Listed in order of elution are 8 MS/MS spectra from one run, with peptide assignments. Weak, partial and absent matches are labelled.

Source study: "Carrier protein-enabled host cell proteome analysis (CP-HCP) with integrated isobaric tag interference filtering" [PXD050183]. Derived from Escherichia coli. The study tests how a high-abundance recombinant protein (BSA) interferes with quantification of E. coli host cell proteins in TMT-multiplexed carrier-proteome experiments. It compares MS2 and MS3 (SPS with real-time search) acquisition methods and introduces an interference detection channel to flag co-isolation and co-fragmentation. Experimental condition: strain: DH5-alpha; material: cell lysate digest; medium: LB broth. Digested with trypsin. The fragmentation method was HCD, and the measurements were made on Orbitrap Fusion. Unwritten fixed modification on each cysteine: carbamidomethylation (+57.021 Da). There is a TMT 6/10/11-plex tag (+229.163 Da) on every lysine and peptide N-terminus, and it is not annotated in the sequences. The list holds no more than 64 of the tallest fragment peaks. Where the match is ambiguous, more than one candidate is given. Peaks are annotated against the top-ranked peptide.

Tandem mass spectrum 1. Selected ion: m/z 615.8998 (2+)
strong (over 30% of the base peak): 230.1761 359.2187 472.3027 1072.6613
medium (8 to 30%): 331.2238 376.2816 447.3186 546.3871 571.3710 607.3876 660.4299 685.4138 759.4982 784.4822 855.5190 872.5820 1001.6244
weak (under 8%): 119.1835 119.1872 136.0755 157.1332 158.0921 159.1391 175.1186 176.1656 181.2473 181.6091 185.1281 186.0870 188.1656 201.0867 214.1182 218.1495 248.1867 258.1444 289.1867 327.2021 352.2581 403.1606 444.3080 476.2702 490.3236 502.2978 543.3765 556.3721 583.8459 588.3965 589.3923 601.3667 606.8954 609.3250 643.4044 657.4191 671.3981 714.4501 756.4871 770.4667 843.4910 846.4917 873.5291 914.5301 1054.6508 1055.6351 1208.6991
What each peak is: 331.22 (a1+), 359.22 (b1+), 376.28 (y1+), 444.31 (a2+), 447.32 (y2+), 472.30 (b2+), 543.38 (a3+), 546.39 (y3+), 571.37 (b3+), 606.90 (p-H2O++), 607.39 (p-NH3++), 643.40 (y4-NH3+), 657.42 (a4+), 660.43 (y4+), 685.41 (b4+), 756.49 (a5+), 759.50 (y5+), 784.48 (b5+), 855.52 (b6+), 872.58 (y6+)
First choice: ELVNVAK
Estimated confidence: almost certain, 99%
Monoisotopic mass: 1229.7749 Da; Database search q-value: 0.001; Organism: Escherichia coli; Measured neutral mass: 1229.785 Da; Order not shown by the fragments: none

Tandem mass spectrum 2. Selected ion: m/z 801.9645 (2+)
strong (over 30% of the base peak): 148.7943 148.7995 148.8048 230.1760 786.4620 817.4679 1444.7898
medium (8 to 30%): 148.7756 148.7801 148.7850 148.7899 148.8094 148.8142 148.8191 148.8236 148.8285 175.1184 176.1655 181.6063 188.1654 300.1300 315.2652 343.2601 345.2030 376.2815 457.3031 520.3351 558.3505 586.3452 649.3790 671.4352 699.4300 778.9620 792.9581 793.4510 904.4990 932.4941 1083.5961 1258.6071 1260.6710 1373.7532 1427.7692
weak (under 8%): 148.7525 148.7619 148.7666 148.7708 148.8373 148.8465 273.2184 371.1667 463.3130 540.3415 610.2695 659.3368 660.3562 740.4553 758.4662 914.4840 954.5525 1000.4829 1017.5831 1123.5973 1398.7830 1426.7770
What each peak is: 315.27 (a1+), 343.26 (b1+), 376.28 (y1+), 457.30 (b2+), 463.31 (y2+), 520.34 (y3+), 540.34 (b3-H2O+), 558.35 (b3+), 649.38 (y4+), 671.44 (b4+), 758.47 (a5+), 786.46 (b5+), 792.96 (p-H2O++), 793.45 (p-NH3++), 817.47 (y6+), 914.48 (y7-H2O+), 932.49 (y7+), 954.55 (b7+), 1083.60 (b8+), 1123.60 (b9-NH3+), 1260.67 (y10+)
First choice: LNTLS[+27.9949]PAEGSK
Estimated confidence: about even, 55%
Runners-up: LNT[+27.9949]LSPAEGSK, less likely, 30%
Organism: Escherichia coli; Measured neutral mass: 1601.914 Da

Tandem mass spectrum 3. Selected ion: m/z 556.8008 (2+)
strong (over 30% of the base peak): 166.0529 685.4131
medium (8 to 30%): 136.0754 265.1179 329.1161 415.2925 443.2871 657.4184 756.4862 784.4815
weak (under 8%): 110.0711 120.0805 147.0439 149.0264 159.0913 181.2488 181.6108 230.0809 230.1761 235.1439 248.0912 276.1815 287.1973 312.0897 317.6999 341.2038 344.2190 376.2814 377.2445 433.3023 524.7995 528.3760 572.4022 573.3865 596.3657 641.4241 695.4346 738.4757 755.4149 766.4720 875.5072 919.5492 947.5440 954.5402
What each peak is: 136.08 (immonium Y), 166.05 (y1+), 265.12 (y2-CH4SO+), 287.20 (b1+), 329.12 (y2+), 344.22 (b2+), 415.29 (a3+), 443.29 (b3+), 524.80 (p-CH4SO++), 657.42 (a5+), 685.41 (b5+), 756.49 (a6+), 766.47 (b6-H2O+), 784.48 (b6+), 919.55 (a7+), 947.54 (b7+)
First choice: GGVLEVYM[+15.9949]
Estimated confidence: almost certain, 99%
Monoisotopic mass: 1111.5786 Da; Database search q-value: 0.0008; Organism: Escherichia coli; Measured neutral mass: 1111.587 Da; Order not shown by the fragments: L4-E5

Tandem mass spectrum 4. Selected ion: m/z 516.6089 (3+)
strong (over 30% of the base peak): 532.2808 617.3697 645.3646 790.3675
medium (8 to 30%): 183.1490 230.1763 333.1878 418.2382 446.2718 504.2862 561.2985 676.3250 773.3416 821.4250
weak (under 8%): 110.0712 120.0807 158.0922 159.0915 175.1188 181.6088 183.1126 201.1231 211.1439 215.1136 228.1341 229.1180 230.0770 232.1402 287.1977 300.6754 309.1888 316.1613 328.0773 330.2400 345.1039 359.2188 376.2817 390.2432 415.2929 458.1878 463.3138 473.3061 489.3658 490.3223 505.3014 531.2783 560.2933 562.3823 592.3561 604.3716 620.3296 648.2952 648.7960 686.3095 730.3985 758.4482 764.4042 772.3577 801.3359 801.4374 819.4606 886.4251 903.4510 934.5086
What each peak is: 158.09 (y1-NH3+), 175.12 (y1+), 201.12 (int. DI-CO), 215.11 (y2-NH3+), 228.13 (int. NI), 229.12 (int. DI), 230.08 (int. ND), 232.14 (y2+), 316.16 (y3-NH3+), 333.19 (y3+), 345.10 (int. NDD), 446.27 (y4+), 458.19 (int. INDD), 561.30 (y5+), 645.36 (b4+), 676.33 (y6+), 758.45 (b5+), 772.36 (y7-H2O+), 773.34 (y7-NH3+), 790.37 (y7+), 886.43 (y8-NH3+), 903.45 (y8+)
First choice: GMNIINDDITGR
Estimated confidence: almost certain, 99%
Monoisotopic mass: 1546.7976 Da; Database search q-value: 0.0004; Organism: Escherichia coli; Measured neutral mass: 1546.805 Da; Order not shown by the fragments: G1-I4

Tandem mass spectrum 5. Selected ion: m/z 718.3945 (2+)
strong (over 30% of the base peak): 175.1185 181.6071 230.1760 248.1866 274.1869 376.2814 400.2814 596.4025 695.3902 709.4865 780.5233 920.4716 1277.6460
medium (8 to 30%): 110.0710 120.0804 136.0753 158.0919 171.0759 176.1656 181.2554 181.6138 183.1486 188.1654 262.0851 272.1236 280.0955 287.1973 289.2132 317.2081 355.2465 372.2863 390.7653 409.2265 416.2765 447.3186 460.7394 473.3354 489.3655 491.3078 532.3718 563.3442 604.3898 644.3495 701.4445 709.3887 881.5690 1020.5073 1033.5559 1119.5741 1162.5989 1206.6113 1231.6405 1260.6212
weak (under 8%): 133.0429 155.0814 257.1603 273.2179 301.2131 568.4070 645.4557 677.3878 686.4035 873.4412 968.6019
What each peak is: 120.08 (immonium F), 158.09 (y1-NH3+), 175.12 (y1+), 257.16 (y2-NH3+), 274.19 (y2+), 317.21 (b1+), 416.28 (b2+), 563.34 (b3+), 677.39 (b4+), 709.39 (p-H2O++), 873.44 (y8+), 920.47 (b7+), 1020.51 (y9+), 1033.56 (b8+), 1119.57 (y10+), 1162.60 (b9+)
First choice: SVFNS[+27.9949]AGLEVR
Estimated confidence: highly likely, 85%
Runners-up: none of these, less likely, 15%
Monoisotopic mass: 1434.7670 Da; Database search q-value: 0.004; Organism: Escherichia coli; Measured neutral mass: 1434.774 Da; Order not shown by the fragments: S5-G7

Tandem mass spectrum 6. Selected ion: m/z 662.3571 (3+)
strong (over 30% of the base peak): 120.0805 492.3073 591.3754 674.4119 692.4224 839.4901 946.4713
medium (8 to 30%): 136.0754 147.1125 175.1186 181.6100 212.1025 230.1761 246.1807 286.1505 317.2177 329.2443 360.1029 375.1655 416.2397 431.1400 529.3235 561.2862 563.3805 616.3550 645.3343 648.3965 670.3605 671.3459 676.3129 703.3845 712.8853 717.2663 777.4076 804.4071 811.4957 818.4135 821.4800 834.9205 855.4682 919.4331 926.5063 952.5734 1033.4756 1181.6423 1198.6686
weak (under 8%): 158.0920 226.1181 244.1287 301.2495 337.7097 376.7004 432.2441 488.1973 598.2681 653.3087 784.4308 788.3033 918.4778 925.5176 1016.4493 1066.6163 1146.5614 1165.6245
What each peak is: 158.09 (y1-NH3+), 175.12 (y1+), 286.15 (y2-NH3+), 416.24 (b2+), 529.32 (b3+), 616.36 (b4+), 671.35 (y6+), 703.38 (b5+), 784.43 (y7+), 818.41 (b6+), 855.47 (y8+), 918.48 (a7+), 926.51 (y9+), 946.47 (b7+)
First choice: ADISSDQIAAIGITN[-17.0265]QR
Estimated confidence: about even, 50%
Runners-up: ADISSDQIAAIGITNQ[-17.0265]R, less likely, 25%; none of these, less likely, 25%
Measured neutral mass: 1984.049 Da

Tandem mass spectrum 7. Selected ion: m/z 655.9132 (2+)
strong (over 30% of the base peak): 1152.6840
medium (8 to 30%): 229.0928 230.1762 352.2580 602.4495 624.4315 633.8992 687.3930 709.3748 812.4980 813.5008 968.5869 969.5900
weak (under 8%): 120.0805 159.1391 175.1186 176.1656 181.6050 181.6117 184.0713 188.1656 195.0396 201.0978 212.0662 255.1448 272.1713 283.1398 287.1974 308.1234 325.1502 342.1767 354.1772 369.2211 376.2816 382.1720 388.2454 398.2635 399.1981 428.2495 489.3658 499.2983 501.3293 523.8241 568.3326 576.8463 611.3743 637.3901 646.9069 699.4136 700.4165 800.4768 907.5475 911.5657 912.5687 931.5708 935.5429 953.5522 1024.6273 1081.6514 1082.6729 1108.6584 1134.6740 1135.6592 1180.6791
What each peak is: 287.20 (b1+), 376.28 (y1+), 388.25 (b2+), 489.37 (y2+), 501.33 (b3+), 602.45 (y3+), 646.91 (p-H2O++), 709.37 (b5+), 907.55 (a7+), 935.54 (b7+), 1024.63 (y7+)
First choice: GTLADILK plus a sodium ion in place of a proton (+21.982 Da), site not determined
Estimated confidence: about even, 40%
Runners-up: none of these, about even, 60%
Measured neutral mass: 1309.812 Da

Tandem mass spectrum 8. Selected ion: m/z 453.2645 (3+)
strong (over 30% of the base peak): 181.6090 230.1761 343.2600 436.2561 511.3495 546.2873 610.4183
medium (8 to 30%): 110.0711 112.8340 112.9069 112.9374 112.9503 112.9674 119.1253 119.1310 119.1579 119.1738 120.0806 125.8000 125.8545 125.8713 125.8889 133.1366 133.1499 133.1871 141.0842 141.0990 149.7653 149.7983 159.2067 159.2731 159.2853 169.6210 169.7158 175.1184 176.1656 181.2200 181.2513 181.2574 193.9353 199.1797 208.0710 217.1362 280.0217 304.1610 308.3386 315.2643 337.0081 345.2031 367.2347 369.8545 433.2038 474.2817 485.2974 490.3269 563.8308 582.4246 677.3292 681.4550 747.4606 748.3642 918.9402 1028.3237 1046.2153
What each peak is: 175.12 (y1+), 304.16 (y2+), 315.26 (a1+), 343.26 (b1+), 433.20 (y3+), 511.35 (b3+), 546.29 (y4+), 610.42 (b4+), 677.33 (y5+), 681.46 (b5+), 748.36 (y6+)
First choice: LPAVAMLEER
Estimated confidence: almost certain, 99%
Monoisotopic mass: 1356.7638 Da; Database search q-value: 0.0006; Organism: Escherichia coli; Measured neutral mass: 1356.772 Da; Order not shown by the fragments: P2-A3